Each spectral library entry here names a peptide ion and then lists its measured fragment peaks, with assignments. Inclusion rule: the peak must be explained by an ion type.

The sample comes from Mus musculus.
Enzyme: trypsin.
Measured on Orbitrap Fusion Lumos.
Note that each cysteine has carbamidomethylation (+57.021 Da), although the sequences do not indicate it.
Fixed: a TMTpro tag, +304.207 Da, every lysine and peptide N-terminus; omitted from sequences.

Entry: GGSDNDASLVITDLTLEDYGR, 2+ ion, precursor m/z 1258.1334
112.087	11	immonium R-NH3
136.077	7	immonium Y
158.093	10	y(1)-NH3
175.120	15	y(1)
232.142	8	y(2)
395.205	100	y(3)
510.232	22	y(4)
621.318	19	b(4)
639.277	11	y(5)
752.357	15	y(6)
850.393	42	b(6)
966.490	64	y(8)
990.455	14	b(8)-H2O
1008.455	18	b(8)
1121.526	17	b(9)
1182.572	10	y(10)
1183.568	14	y(10) 13C
1220.617	16	b(10)
1665.884	11	y(15)
1666.878	17	y(15) 13C
Match confidence: very high, 99%

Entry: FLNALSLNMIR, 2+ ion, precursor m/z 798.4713
104.053	11	immonium M
120.081	34	immonium F
158.093	16	y(1)-NH3
175.120	100	y(1)
228.135	13	internal-LN
271.178	15	y(2)-NH3
288.204	13	y(2)
299.174	22	internal-LNA
305.215	33	whole tag
315.168	12	internal-SLN
359.177	11	internal-LNM
402.219	11	y(3)-NH3
419.244	16	y(3)
424.290	40	a(1)
452.285	71	b(1)
516.261	28	y(4)-NH3
533.291	16	y(4)
565.373	29	b(2)
646.373	18	y(5)
679.413	61	b(3)
722.454	9	a(4)
733.406	33	y(6)
750.448	76	b(4)
789.954	12	parent-NH3++
846.487	30	y(7)
863.534	35	b(5)
917.529	31	y(8)
932.559	31	b(6)-H2O
950.575	24	b(6)
1014.542	24	y(9)-NH3
1031.572	56	y(9)
1045.640	10	b(7)-H2O
1144.655	64	y(10)
1177.691	17	b(8)
Match confidence: very high, 99%

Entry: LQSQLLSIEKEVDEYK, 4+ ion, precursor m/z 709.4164
101.072	22	immonium Q
102.055	6	immonium E
136.076	7	immonium Y
173.130	15	internal-LS-CO
198.088	11	internal-QS-H2O
201.124	8	internal-LS
216.099	11	internal-QS
305.216	32	whole tag
390.304	7	a(1)
418.301	50	b(1)
451.322	38	y(1)
546.359	57	b(2)
614.385	26	y(2)
615.388	27	b(3)-H2O
633.393	22	b(3)
691.399	17	internal-EKE
733.454	13	a(4)
743.435	29	y(3)
761.450	100	b(4)
824.462	7	y(8)++
824.971	10	y(8)++ 13C
846.544	8	a(5)
857.516	8	b(5)-NH3
858.452	37	y(4)
874.539	38	b(5)
881.000	7	y(9)++
957.524	9	y(5)
Match confidence: very high, 99%